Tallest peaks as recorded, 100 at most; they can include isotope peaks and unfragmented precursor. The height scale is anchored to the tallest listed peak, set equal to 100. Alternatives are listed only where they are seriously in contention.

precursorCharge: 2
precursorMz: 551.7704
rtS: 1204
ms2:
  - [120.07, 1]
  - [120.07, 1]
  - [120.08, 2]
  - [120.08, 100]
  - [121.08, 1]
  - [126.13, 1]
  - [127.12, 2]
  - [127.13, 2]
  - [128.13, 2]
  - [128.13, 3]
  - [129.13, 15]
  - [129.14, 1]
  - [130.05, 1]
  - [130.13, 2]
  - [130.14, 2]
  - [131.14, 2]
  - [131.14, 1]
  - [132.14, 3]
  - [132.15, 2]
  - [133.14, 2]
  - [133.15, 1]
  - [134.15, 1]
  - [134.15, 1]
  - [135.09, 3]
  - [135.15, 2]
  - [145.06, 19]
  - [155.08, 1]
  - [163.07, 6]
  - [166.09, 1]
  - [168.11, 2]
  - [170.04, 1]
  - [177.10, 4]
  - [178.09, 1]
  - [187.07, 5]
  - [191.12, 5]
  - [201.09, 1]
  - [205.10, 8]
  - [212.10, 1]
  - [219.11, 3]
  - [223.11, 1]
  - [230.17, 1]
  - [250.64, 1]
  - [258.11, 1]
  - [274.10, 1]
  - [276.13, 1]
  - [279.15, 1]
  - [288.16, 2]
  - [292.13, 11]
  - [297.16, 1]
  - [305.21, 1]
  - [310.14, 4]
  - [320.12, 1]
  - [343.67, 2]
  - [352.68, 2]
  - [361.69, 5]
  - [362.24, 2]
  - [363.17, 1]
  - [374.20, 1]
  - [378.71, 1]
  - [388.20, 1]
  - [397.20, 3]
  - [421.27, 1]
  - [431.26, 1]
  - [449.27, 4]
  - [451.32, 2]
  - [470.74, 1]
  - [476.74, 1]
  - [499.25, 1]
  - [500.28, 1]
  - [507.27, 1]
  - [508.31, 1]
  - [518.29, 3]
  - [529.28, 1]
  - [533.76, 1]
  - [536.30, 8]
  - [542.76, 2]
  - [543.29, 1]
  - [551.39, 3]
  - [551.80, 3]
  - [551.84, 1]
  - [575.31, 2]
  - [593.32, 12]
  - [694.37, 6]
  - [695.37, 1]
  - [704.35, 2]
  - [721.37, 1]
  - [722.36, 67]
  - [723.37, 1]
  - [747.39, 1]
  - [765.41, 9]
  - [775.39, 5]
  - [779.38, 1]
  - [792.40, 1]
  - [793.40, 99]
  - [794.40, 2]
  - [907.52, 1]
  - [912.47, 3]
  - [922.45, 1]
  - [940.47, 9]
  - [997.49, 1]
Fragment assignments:
  120.08 F immonium
  793.40 b6
  722.36 b5
  145.06 y2-H2O
  129.13 reporter
  593.32 b4
  292.13 y3-H2O
  940.47 b7
  765.41 a6
  536.30 b3
  205.10 internal FG
  163.07 y2
  694.37 a5
  191.12 internal AF-CO
  187.07 internal GE
  775.39 b6-H2O
  310.14 y3
  449.27 b2
  177.10 internal FG-CO
  128.13 reporter
  912.47 a7
  219.11 internal AF
  518.29 b3-H2O
  132.14 reporter
  131.14 reporter
  127.13 reporter
  542.76 precursor-H2O++
  132.15 reporter
  130.14 reporter
  127.12 reporter
  133.14 reporter
  362.24 b1
  575.31 b4-H2O
  135.15 reporter
  704.35 b5-H2O
  128.13 reporter
  794.40 b6 M+1
  130.13 reporter
  363.17 y4-H2O
  134.15 reporter
  723.37 b5 M+1
  134.15 reporter
  131.14 reporter
  133.15 reporter
  201.09 internal EA
  276.13 internal AFG
  305.21 intact tag
  258.11 internal GEA
  126.13 reporter
  431.26 b2-H2O
  129.14 reporter
  121.08 F immonium M+1
  274.10 internal SGE
  997.49 b8
  421.27 a2
  508.31 a3
  922.45 b7-H2O
  695.37 a5 M+1
Candidates, best first:
- (tmtpro)-GSSGEAFGS (prob. 99%)
Mods: a TMTpro tag on the N-terminus
Molecular formula: C40[13C]7H72N10[15N]2O18
Calculated mass: 1101.5263 Da
Share of listed intensity explained: 90%
Bonds covered: 8 of 8
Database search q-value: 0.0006
Specificity: one end was not made by the enzyme
Order taken from the database: none

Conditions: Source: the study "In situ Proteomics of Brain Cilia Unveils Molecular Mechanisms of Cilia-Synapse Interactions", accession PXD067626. Source species: Mus musculus. Recorded for this sample: extract: streptavidin-enriched biotinylated proteins; fraction: fraction 1. For digestion, trypsin was used. Ion dissociation was performed by HCD.